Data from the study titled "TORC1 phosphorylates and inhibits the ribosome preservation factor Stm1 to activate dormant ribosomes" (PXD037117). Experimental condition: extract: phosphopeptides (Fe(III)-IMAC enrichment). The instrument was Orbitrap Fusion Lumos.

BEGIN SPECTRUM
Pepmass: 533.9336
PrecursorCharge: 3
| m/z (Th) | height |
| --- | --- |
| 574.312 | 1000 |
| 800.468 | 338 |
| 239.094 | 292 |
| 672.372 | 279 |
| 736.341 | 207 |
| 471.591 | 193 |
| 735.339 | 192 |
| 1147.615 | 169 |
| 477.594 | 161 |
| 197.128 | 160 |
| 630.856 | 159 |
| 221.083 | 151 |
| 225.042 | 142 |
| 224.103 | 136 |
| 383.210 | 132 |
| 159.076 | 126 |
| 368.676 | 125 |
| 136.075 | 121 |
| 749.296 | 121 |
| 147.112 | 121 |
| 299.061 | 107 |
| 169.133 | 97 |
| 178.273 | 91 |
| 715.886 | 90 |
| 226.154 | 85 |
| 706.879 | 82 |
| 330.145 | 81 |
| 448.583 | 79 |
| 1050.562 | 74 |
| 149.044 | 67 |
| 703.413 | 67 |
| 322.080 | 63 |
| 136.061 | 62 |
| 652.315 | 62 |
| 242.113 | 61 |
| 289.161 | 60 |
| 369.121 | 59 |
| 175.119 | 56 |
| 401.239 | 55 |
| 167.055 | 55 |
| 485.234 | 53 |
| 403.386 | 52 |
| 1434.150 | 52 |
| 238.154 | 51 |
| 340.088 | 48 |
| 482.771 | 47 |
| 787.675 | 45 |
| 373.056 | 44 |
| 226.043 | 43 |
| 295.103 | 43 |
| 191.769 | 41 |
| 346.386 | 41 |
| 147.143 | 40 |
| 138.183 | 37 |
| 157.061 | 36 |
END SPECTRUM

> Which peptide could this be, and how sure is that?
AST[Phospho]LPSYPKPMTVK (confidence 85%); alternatively AS[Phospho]TLPSYPKPMTVK (confidence 10%)

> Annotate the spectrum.
mz,ion
147.11,y1
703.41,y6
800.47,y7
1050.56,y9
1147.62,y10
574.31,y10^2+
630.86,y11^2+
159.08,b2
340.09,b3
672.37,y12-H3PO4^2+
715.89,y13-H3PO4^2+
242.11,b3-H3PO4
322.08,b3-H2O
226.15,int(PK)
295.10,int(T[Phospho]L)
330.15,int(PMT)
136.08,imm. Y